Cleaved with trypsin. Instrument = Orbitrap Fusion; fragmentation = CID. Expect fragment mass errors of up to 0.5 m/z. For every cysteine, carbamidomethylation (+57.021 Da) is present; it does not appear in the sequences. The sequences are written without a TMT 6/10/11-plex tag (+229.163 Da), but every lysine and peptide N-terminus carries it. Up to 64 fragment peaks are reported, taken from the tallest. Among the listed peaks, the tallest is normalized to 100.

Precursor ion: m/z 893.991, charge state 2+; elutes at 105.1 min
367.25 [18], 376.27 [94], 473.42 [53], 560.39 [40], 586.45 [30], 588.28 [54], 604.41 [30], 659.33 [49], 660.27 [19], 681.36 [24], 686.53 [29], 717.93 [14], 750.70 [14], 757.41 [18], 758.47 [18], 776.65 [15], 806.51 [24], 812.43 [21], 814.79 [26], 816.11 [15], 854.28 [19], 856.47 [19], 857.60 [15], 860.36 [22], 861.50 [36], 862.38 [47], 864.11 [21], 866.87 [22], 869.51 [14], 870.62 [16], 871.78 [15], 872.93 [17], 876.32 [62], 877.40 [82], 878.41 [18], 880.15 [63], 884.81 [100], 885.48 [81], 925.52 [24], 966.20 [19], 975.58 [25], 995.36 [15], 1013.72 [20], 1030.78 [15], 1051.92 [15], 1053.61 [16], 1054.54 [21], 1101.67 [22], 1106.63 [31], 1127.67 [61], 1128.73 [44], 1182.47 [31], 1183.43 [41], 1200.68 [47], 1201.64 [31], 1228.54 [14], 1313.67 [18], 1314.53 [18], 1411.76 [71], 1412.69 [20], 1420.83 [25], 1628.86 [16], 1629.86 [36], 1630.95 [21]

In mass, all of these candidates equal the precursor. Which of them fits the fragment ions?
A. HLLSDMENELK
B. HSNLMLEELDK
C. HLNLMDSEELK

Option B, HSNLMLEELDK. b and y ion matches: 5 for A, 13 for B and 4 for C.

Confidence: 0.99
Annotation:
m/z 367.25: b1
m/z 376.27: y1
m/z 604.41: y3
m/z 681.36: b4
m/z 812.43: b5
m/z 862.38: y5
m/z 884.81: precursor-18^2
m/z 925.52: b6
m/z 975.58: y6
m/z 1054.54: b7
m/z 1106.63: y7
m/z 1411.76: b10
m/z 1412.69: b10+i
m/z 1420.83: y10